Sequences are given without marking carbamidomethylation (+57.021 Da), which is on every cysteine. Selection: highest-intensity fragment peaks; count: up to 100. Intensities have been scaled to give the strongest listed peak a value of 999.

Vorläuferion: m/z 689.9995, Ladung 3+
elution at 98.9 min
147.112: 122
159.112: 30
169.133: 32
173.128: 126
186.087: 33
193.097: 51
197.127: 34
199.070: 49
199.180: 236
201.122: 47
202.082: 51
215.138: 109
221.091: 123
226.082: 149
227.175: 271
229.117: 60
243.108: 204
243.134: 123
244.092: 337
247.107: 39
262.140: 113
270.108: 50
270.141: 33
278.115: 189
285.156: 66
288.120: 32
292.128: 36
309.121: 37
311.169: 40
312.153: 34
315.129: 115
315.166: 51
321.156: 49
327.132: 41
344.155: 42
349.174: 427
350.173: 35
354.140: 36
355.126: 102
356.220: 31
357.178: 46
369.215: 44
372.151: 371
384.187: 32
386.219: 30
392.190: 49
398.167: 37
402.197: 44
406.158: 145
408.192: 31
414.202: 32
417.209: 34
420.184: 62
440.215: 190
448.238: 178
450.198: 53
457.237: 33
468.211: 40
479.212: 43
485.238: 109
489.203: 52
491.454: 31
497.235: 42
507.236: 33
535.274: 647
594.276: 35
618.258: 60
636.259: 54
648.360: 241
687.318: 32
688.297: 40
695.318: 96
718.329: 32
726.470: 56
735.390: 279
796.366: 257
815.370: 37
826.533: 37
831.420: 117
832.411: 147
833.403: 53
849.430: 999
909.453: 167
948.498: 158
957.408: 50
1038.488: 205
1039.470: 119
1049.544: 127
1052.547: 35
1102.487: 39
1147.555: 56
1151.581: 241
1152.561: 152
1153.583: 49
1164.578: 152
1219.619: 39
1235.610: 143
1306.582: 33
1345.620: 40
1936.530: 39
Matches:
1. GANEIGYGAADTVNSISVSDK (confident, 99%)
Modifications: none
Calculated monoisotopic mass: 2066.9756 Da
Error: +0.5 ppm
Share of listed intensity explained: 63%
Bonds covered: 15 of 20
Observed mass: 2066.977 Da
Residues the ladder does not order: G1-N3, G6-A9
Marked peaks:
* 147.112 = y1
* 262.140 = y2
* 349.174 = y3
* 448.238 = y4
* 535.274 = y5
* 648.360 = y6
* 735.390 = y7
* 849.430 = y8
* 948.498 = y9
* 1049.544 = y10
* 1164.578 = y11
* 1235.610 = y12
* 243.108 = b3
* 372.151 = b4
* 485.238 = b5
* 831.420 = y8-H2O
* 832.411 = y8-NH3
* 1147.555 = y11-NH3
* 226.082 = b3-NH3
* 354.140 = b4-H2O
* 355.126 = b4-NH3
* 468.211 = b5-NH3
* 687.318 = b7-H2O
* 688.297 = b7-NH3
* 815.370 = b9-H2O
* 1102.487 = b12-H2O
* 344.155 = a4
* 457.237 = a5
* 173.128 = internal TV-CO
* 186.087 = internal AN
* 193.097 = internal GY-CO
* 201.122 = internal TV
* 202.082 = internal NS
* 215.138 = internal EI-CO
* 221.091 = internal GY
* 243.134 = internal EI
* 244.092 = internal NE
* 270.108 = internal ADT-H2O
* 278.115 = internal GYG
* 288.120 = internal ADT
* 292.128 = internal YGA
* 315.129 = internal ANE
* 315.166 = internal TVN
* 357.178 = internal NEI
* 402.197 = internal TVNS

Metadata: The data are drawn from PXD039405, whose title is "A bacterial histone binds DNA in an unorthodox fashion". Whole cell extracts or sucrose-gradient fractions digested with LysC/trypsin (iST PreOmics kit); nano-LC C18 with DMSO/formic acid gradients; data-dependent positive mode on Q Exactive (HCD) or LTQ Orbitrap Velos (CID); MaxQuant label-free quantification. Sample conditions: organism: Bdellovibrio bacteriovorus; material: cells; extract: whole cell extract; method: Q Exactive, HCD, 120 min gradient. Digestion was done with trypsin. MS2 fragmentation method: HCD.